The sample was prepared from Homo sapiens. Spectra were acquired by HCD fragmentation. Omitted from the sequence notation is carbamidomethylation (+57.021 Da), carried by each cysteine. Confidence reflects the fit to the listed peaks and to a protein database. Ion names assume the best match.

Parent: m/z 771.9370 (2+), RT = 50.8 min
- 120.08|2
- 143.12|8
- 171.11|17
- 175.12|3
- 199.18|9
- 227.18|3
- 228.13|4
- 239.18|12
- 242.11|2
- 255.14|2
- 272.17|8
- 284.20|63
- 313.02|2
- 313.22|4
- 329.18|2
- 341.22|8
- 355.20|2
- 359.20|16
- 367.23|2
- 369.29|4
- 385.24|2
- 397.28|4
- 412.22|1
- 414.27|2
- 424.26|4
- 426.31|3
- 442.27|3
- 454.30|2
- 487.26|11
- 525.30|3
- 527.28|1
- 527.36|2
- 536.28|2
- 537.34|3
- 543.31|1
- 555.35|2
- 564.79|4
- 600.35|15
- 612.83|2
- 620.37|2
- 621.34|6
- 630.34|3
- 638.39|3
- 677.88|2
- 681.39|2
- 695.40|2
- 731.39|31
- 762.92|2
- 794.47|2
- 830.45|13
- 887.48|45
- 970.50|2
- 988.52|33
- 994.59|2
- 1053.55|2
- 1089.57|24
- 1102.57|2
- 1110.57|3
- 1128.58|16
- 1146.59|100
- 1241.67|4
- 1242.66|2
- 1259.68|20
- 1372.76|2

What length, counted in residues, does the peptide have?
Length: 15 residues.

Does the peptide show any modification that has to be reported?
The answer is no.

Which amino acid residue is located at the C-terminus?
R, that is, arginine.

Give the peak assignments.
- 175.12: y1
- 272.17: y2
- 359.20: y3
- 487.26: y4
- 600.35: y5
- 731.39: y6
- 830.45: y7
- 887.48: y8
- 988.52: y9
- 1089.57: y10
- 1146.59: y11
- 1259.68: y12
- 630.34: y12++
- 1372.76: y13
- 171.11: b2
- 284.20: b3
- 397.28: b4
- 454.30: b5
- 555.35: b6
- 255.14: y2-NH3
- 536.28: y10-H2O++
- 1128.58: y11-H2O
- 564.79: y11-H2O++
- 1241.67: y12-H2O
- 1242.66: y12-NH3
- 621.34: y12-H2O++
- 677.88: y13-H2O++
- 537.34: b6-H2O
- 638.39: b7-H2O
- 695.40: b8-H2O
- 794.47: b9-H2O
- 143.12: a2
- 369.29: a4
- 426.31: a5
- 527.36: a6
- 199.18: int. LL-CO
- 227.18: int. LL
- 329.18: int. LQS
- 385.24: int. LIGT

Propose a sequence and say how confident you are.
GLLIGTTGVMLQSPR
ID confidence: 0.99
Alternatives: none in contention